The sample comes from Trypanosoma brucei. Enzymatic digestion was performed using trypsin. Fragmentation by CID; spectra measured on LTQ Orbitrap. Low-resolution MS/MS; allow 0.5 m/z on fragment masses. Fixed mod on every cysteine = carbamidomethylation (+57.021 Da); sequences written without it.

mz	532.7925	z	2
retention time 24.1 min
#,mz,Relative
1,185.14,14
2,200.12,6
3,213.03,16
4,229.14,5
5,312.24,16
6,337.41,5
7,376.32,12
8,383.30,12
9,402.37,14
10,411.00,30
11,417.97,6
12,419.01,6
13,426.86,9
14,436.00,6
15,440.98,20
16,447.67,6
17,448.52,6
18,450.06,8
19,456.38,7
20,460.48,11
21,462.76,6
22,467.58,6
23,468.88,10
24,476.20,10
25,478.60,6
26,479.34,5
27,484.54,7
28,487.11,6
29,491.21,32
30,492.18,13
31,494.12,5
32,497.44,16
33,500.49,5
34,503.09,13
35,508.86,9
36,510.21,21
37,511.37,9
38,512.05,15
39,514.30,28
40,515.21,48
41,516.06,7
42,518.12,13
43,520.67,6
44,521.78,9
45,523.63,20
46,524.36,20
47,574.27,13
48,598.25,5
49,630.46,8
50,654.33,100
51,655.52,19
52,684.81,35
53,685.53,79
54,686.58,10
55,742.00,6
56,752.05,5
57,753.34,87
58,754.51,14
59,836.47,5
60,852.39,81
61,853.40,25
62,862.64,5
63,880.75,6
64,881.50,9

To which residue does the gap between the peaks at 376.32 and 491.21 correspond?
For a gap of 114.89, the match is aspartate (D), with residue mass 115.03.

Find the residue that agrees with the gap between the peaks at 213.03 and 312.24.
The observed gap, 99.21, agrees with the residue mass of valine (V), 99.07.

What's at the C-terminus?
Arginine, written R.

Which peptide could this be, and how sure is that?
LVVVYDSNR
Assignment confidence: almost certain, 99%
Alternative assignments: -

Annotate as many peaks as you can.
{"a2+": 185.14, "b2+": 213.03, "b3+": 312.24, "y3+": 376.32, "a4+": 383.30, "y7++": 426.86, "y8++": 476.20, "y4+": 491.21, "y4+ isotope": 492.18, "parent-H2O++": 523.63, "b5+": 574.27, "y5+": 654.33, "y5+ isotope": 655.52, "y6+": 753.34, "y6+ isotope": 754.51, "y7+": 852.39, "y7+ isotope": 853.40}

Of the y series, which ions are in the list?
y3, y4, y5, y6, y7 and y8.

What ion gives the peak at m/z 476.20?
The ion observed at m/z 476.20 is y8++. It represents the last 8 residues (VVVYDSNR), charge 2+.

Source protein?
Transketolase (Tb08.11J15.550, Q57YL8), residues 179 to 187.